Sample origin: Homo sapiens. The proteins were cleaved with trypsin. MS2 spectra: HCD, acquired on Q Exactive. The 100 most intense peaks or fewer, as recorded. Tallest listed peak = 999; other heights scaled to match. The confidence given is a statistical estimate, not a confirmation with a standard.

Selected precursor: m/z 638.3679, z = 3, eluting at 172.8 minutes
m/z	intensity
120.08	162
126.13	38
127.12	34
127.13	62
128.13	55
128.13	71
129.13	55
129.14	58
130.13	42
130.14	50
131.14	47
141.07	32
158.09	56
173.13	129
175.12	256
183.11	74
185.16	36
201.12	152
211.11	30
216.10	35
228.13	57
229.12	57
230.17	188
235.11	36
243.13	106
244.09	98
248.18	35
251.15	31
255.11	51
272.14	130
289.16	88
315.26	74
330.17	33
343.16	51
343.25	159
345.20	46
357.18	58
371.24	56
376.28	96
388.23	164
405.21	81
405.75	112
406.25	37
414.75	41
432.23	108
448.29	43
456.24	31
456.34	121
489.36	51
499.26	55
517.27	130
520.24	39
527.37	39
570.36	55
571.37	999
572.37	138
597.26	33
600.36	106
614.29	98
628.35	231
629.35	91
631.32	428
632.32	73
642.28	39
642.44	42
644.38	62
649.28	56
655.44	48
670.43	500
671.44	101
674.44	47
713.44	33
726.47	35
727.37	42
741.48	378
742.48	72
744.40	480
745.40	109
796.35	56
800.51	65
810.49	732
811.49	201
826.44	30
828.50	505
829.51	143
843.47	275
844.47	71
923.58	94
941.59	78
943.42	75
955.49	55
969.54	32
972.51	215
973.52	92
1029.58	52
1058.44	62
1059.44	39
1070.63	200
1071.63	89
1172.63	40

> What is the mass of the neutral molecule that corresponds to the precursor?
1912.082 Da, calculated as (m/z − 1.00728) × 3.

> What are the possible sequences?
[TMT6plex]-ILDVASLEVLNEVNR, very strong

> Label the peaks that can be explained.
reporter at 126.13, reporter at 127.12, reporter at 127.13, reporter at 128.13, reporter at 128.13, reporter at 129.13, reporter at 129.14, reporter at 130.13, reporter at 130.14, reporter at 131.14, y(1)-NH3 at 158.09, internal SL-CO at 173.13, y(1) at 175.12, internal SL-H2O at 183.11, internal SL at 201.12, internal NE-CO at 216.10, internal LN at 228.13, internal LD at 229.12, whole tag at 230.17, internal LE at 243.13, internal NE at 244.09, y(2)-NH3 at 272.14, y(2) at 289.16, a(1) at 315.26, internal SLE at 330.17, internal NEV at 343.16, b(1) at 343.25, internal LNE at 357.18, y(3) at 388.23, internal EVLN at 456.24, b(2) at 456.34, y(4)-H2O at 499.26, y(4) at 517.27, b(3) at 571.37, b(3) isotope at 572.37, y(5)-NH3 at 614.29, y(5) at 631.32, y(5) isotope at 632.32, a(4) at 642.44, b(4) at 670.43, b(4) isotope at 671.44, y(6)-NH3 at 727.37, y(6) at 744.40, y(6) isotope at 745.40, a(6) at 800.51, b(6)-H2O at 810.49, b(6)-H2O isotope at 811.49, y(7)-NH3 at 826.44, b(6) at 828.50, b(6) isotope at 829.51, y(7) at 843.47, y(7) isotope at 844.47, b(7)-H2O at 923.58, b(7) at 941.59, y(8)-NH3 at 955.49, y(8) at 972.51, y(8) isotope at 973.52, b(8) at 1070.63, b(8) isotope at 1071.63, y(10) at 1172.63
Apparently also in the isolation window: [TMT6plex]-ILAQATSDLVNAIK[TMT6plex] (3+, m/z 639.06): y(1) at 376.28, y(2) at 489.36, b(3) at 527.37, b(4) at 655.44, y(4) at 674.44, b(5) at 726.47, b(8) at 1029.58